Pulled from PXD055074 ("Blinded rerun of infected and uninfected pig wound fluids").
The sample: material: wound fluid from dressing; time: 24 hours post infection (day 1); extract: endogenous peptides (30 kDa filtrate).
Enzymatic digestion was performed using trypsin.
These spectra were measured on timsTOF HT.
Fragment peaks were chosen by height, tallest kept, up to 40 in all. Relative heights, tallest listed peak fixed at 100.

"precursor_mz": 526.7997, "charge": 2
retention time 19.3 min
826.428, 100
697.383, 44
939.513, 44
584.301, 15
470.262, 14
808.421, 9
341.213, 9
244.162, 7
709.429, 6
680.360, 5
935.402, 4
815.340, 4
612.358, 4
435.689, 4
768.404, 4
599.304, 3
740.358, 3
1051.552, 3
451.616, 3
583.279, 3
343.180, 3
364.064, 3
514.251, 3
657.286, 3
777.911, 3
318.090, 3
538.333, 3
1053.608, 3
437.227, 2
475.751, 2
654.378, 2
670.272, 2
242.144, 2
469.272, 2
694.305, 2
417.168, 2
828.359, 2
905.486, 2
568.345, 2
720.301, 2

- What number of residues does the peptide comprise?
  Its length is 9 residues.

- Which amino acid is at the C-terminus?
  That is lysine (K).

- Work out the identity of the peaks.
  244.162 y2, 341.213 y3, 469.272 y4, 470.262 y8++, 584.301 y5, 680.360 y6-NH3, 697.383 y6, 808.421 y7-H2O, 826.428 y7, 939.513 y8

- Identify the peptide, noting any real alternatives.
  1) LLELDQPPK - 99%

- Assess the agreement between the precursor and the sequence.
  Expected m/z 526.8030; deviation -6.2 ppm.